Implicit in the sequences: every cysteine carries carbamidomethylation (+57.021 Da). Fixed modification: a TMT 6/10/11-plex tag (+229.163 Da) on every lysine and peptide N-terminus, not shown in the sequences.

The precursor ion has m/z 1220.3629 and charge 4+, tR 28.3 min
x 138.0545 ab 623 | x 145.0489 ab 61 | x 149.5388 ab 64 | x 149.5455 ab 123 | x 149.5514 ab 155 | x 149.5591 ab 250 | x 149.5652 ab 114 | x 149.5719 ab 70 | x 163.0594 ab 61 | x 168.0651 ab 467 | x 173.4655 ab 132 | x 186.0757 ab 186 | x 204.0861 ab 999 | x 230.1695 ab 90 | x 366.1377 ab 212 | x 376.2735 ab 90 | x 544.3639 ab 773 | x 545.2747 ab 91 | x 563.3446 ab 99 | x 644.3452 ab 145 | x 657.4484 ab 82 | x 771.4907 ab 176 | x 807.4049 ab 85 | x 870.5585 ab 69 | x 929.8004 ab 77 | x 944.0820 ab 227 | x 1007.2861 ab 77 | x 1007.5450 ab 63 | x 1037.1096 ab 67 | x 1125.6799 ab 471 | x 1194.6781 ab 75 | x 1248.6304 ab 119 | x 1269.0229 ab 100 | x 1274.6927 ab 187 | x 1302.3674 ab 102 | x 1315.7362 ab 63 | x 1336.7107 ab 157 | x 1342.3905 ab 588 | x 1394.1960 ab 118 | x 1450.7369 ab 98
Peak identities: HexNAc fragment 138.0545; HexNAc-2H2O 168.0651; HexNAc-H2O 186.0757; HexNAc 204.0861; cleaved tag 230.1695; HexHexNAc 366.1377; y1+ 376.2735; y3+ 544.3639; b3+ 545.2747; y9++ 563.3446; b4+ 644.3452; y4+ 657.4484; y5+ 771.4907; b5+ 807.4049; y6+ 870.5585; y14++ 944.0820; y16++ 1037.1096; y9+ 1125.6799; y18++ 1194.6781; Y0+++ 1274.6927; y20++ 1315.7362; Y1+++ 1342.3905
Best match: DEAVYN(HexNAc2Hex4)GTILEEWADKPGHIPSAVNLPAK at M+2 (prob. 90%)
Matched intensity: 75%; Cleavages seen: 13 of 28; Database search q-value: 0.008; Source protein: Rhodanese domain-containing protein (CTHT_0072010, G0SFT0); Position in protein: 226-254; Protein's organism: Chaetomium thermophilum; Measured neutral mass: 4877.422 Da (M+2 peak); Order not shown by the fragments: D1-A3, N6-I9, L10-E11, E12-W13, A14-D15, K16-I20, P21-A23, P27-A28

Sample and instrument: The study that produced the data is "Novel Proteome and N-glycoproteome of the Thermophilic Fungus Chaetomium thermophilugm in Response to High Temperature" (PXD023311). Sample origin: Thermochaetoides thermophila. The sample: strain: CGMCC 3.17990; material: mycelium; medium: CCM medium; time: 3 days growth; temperature: 30, 50 and 55 °C mixed in one TMT set; fraction: 3. The protease here was trypsin. For these measurements the instrument was Q Exactive Plus and fragmentation was done by HCD.